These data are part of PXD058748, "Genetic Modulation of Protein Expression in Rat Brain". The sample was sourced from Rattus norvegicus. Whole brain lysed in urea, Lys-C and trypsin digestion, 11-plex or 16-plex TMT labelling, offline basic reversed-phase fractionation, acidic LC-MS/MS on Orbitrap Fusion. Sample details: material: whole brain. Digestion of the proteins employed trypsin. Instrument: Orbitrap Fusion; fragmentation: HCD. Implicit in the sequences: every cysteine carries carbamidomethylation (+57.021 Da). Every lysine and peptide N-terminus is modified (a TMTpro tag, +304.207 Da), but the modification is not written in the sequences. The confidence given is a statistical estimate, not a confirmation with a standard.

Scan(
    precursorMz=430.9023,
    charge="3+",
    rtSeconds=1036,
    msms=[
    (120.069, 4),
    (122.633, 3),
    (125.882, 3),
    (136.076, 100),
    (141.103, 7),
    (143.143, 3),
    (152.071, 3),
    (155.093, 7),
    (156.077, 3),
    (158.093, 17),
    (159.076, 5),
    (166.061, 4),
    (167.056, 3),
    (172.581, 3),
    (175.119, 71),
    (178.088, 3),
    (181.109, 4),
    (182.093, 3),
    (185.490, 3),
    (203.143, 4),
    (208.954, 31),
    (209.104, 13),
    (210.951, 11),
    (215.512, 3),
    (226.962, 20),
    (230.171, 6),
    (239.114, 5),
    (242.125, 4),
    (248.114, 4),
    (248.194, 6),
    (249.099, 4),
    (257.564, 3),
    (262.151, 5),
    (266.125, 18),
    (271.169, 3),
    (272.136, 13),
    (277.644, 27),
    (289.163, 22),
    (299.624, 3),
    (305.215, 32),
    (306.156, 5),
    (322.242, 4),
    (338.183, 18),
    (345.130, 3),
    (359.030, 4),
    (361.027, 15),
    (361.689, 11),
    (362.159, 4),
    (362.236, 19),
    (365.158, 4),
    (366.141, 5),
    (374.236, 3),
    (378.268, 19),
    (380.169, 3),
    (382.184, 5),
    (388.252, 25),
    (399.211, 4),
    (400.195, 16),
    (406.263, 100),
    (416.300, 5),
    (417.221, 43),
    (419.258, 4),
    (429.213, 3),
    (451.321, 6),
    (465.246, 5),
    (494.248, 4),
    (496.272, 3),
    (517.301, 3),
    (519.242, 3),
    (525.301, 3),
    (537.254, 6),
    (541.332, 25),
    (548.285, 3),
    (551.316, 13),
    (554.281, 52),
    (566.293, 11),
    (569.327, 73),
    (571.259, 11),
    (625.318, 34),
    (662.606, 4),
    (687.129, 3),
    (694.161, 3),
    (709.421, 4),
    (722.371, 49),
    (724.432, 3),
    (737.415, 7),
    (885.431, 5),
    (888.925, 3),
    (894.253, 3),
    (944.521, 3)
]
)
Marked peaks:
175.119,y1
289.163,y2
417.221,y3
554.281,y4
277.644,y4 2+
625.318,y5
722.371,y6
361.689,y6 2+
885.431,y7
406.263,b1
569.327,b2
737.415,b4
158.093,y1-NH3
272.136,y2-NH3
399.211,y3-H2O
400.195,y3-NH3
537.254,y4-NH3
551.316,b2-H2O
378.268,a1
541.332,a2
709.421,a4
181.109,int AH-CO
209.104,int AH
266.125,int HQ
306.156,int PAH
380.169,int HQN
136.076,immonium Y
305.215,tag ion
First choice: TYPAHQNR 0.99
Mods: only the fixed ones
Intensity explained: 68%
Bond coverage: 7 of 7
Neutral mass: 1289.685 Da
Order taken from the database: none